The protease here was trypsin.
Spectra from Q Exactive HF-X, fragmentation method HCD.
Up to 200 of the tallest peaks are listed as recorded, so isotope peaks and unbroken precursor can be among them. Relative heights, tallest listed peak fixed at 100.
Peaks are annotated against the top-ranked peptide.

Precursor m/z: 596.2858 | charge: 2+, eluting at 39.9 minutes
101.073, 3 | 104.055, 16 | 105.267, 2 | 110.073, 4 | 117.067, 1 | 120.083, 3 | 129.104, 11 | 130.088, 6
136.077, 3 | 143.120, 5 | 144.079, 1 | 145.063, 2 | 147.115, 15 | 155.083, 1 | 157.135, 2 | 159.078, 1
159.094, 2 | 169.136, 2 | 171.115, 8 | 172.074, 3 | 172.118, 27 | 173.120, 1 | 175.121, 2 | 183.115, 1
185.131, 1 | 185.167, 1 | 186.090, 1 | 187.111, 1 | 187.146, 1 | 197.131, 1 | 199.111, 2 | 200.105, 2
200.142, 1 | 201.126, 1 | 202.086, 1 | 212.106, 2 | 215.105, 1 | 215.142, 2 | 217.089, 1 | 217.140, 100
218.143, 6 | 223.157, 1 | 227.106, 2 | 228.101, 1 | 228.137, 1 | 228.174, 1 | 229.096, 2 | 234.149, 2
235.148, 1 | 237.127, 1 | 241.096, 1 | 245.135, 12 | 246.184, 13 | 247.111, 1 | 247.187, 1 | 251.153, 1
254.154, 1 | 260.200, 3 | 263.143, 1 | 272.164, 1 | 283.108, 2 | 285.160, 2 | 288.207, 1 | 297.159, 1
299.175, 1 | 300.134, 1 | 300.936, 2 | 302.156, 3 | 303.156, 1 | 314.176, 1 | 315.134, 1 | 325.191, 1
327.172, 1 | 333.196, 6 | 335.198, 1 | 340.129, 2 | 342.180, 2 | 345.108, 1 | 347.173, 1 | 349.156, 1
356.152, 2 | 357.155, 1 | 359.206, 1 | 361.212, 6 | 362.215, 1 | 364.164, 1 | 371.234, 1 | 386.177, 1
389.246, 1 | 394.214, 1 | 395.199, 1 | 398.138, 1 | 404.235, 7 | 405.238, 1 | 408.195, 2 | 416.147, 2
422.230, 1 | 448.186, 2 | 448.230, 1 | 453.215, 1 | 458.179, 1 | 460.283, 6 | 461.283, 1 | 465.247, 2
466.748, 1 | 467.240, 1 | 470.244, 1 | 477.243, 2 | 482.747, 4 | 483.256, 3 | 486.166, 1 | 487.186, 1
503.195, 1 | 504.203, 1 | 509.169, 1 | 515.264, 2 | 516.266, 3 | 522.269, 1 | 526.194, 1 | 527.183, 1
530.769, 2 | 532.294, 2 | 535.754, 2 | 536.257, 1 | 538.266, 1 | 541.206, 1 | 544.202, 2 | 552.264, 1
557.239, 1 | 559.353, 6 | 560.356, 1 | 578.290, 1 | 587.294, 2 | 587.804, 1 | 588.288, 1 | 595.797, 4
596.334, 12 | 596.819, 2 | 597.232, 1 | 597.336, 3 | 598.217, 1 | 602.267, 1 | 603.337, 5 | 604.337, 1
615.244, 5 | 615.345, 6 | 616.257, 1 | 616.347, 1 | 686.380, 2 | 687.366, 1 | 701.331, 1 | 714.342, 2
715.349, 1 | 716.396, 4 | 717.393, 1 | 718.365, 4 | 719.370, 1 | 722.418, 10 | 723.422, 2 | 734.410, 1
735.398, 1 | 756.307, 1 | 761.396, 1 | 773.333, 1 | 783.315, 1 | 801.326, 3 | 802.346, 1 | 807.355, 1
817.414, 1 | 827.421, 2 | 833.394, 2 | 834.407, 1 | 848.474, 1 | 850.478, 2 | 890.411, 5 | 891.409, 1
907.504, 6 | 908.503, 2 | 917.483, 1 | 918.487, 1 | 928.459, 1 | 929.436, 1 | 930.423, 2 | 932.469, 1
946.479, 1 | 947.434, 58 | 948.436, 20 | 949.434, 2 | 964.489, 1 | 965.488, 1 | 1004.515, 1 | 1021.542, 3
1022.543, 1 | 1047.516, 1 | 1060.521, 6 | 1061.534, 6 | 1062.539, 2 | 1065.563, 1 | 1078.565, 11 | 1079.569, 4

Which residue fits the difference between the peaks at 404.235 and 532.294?
For a gap of 128.059, the match is glutamine (Q), with residue mass 128.059.

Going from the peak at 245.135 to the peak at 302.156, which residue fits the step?
Spacing 57.021 -> glycine (G), residue mass 57.021.

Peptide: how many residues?
The peptide is 11 residues long.

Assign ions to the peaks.
147.115 -> y1 +K, 333.196 -> y2 +W, 404.235 -> y3 +A, 532.294 -> y4 +Q, 603.337 -> y5 +A, 718.365 -> y6 +D, 833.394 -> y7 +D, 890.411 -> y8 +G, 947.434 -> y9 +G, 1060.521 -> y10 +I, 530.769 -> y10 2+, 245.135 -> b2 +MI, 302.156 -> b3 +G, 129.104 -> y1-H2O, 130.088 -> y1-NH3, 515.264 -> y4-NH3, 701.331 -> y6-NH3, 408.195 -> y7-H2O 2+, 217.140 -> a2, 143.120 -> int IG-CO, 171.115 -> int IG, 200.105 -> int AQ, 228.137 -> int IGG, 315.134 -> int DAQ, 345.108 -> int GGDD, 101.073 -> Q immonium, 104.055 -> M immonium, 159.094 -> W immonium, 218.143 -> a2 isotope, 303.156 -> b3 isotope, 405.238 -> y3 isotope, 604.337 -> y5 isotope, 719.370 -> y6 isotope, 891.409 -> y8 isotope, 948.436 -> y9 isotope, 949.434 -> y9 2nd isotope, 1061.534 -> y10 isotope, 1062.539 -> y10 2nd isotope

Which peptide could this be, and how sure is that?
{"MIGGDDAQAWK": "99%"}

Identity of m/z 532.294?
The signal at m/z 532.294 corresponds to y4, namely the last 4 residues (QAWK), charge 1+.

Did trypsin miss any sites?
No, none.